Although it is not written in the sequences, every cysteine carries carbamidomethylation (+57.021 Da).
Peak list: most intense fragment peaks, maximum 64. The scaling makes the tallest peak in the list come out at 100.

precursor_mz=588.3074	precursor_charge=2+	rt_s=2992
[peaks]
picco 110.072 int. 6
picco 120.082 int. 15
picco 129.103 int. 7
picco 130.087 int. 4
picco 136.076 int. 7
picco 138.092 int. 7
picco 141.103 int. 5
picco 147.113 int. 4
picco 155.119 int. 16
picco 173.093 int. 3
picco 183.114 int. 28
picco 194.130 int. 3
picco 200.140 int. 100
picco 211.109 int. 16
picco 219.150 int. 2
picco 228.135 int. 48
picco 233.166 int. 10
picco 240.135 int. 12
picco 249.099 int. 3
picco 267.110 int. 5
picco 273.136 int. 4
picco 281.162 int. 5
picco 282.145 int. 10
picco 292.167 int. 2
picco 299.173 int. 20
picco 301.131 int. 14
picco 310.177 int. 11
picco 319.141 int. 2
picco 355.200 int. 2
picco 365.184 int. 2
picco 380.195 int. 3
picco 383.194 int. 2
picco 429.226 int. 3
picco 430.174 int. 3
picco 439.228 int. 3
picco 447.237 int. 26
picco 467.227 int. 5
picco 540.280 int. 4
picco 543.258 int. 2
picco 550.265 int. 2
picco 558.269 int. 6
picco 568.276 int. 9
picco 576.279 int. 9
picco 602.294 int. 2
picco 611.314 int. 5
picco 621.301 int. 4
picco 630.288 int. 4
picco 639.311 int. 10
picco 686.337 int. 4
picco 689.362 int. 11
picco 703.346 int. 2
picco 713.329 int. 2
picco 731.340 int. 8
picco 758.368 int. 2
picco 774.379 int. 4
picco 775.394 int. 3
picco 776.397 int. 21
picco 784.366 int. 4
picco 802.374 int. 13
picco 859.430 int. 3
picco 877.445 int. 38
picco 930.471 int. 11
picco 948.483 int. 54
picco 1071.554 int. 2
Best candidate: NLATSLEHYK
Probability: 0.99
Chemical formula: C52H82N14O17 | Theoretical neutral mass: 1174.5982 Da | Error: +1.7 ppm
Peak labels: {"110.07": "imm(H)", "129.10": "y1-18", "130.09": "y1-17", "136.08": "imm(Y)", "147.11": "y1", "173.09": "internal-AT", "200.14": "a2", "211.11": "b2-17", "228.14": "b2", "249.10": "internal-EH-18", "267.11": "internal-EH", "273.14": "internal-HY-28", "281.16": "b3-18", "282.15": "b3-17", "292.17": "y2-18", "299.17": "b3", "301.13": "internal-HY", "310.18": "y2", "380.20": "internal-LEH", "383.19": "b4-17", "429.23": "y3-18", "430.17": "internal-EHY", "439.23": "y7^2", "447.24": "y3", "467.23": "internal-SLEH", "543.26": "internal-LEHY", "558.27": "y4-18", "576.28": "y4", "689.36": "y5", "776.40": "y6", "859.43": "y7-18", "877.45": "y7", "930.47": "y8-18", "948.48": "y8"}

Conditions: The sample was sourced from Homo sapiens. The fragmentation method was HCD.